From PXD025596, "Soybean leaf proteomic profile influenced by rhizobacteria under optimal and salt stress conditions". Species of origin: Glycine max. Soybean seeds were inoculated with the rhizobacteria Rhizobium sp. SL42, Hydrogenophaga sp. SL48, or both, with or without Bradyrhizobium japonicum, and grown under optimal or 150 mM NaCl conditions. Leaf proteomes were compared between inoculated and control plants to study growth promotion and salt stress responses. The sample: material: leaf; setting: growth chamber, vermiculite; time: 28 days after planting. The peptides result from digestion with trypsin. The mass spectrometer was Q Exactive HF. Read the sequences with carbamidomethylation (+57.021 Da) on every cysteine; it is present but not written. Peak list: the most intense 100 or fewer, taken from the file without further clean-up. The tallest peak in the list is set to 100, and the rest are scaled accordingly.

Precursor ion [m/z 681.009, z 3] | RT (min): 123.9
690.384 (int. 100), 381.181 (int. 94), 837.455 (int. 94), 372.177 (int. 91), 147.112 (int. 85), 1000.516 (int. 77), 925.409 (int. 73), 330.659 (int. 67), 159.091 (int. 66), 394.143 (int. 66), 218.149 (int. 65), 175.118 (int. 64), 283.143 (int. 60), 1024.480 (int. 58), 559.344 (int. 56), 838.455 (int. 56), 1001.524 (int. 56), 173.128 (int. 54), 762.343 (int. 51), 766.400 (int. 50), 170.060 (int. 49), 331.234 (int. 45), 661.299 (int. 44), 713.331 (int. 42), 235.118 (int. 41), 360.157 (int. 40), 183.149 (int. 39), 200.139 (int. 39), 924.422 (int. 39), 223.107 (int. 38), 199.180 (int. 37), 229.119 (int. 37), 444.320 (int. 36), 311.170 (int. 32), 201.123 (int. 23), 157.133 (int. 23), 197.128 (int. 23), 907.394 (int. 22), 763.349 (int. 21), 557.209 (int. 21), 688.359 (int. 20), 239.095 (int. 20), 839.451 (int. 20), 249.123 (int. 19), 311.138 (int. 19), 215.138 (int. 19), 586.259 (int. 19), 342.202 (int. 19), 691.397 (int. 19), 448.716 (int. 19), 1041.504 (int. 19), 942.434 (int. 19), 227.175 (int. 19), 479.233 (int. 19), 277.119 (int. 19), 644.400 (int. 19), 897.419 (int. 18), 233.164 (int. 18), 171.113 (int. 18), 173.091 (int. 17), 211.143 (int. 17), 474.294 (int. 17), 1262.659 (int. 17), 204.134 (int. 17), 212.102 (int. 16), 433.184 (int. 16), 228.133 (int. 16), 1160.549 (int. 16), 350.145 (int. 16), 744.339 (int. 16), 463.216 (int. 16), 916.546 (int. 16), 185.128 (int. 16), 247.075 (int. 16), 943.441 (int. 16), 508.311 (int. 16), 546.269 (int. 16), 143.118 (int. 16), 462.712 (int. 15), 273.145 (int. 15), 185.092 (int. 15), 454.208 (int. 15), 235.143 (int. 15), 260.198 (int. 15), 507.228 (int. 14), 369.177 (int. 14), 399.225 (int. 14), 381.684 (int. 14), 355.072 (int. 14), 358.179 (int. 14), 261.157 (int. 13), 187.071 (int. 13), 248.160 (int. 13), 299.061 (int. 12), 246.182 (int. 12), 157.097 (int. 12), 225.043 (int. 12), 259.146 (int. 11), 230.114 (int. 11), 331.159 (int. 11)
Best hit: QTVPHDTYVYFMDLLAK
Match confidence: 0.99
Bonds covered: 11 of 16; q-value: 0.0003; Precursor neutral mass: 2040.005 Da; Order not shown by the fragments: Q1-T2, V3-T7
Ion assignments:
147.11 y1
200.14 y2-H2O
201.12 y2-NH3
212.10 b2-H2O
218.15 y2
230.11 b2
273.15 b5-H2O++
311.17 b3-H2O
330.66 b6-H2O++
331.16 b6-H2O++ M+1
331.23 y3
342.20 int DLL
350.15 int PHD
360.16 int MDL
381.18 b7-H2O++
381.68 b7-H2O++ M+1
394.14 int FMD
444.32 y4
462.71 b8-H2O++
463.22 b8-H2O++ M+1
507.23 int FMDL
546.27 b5-NH3
557.21 int YFMD
559.34 y5
661.30 b6-NH3
690.38 y6
762.34 b7-NH3
763.35 b7-NH3 M+1
837.46 y7
838.46 y7 M+1
924.42 b8-H2O
925.41 b8-NH3
942.43 b8
943.44 b8 M+1
1000.52 y8
1001.52 y8 M+1
1024.48 b9-NH3
1041.50 b9
1262.66 y10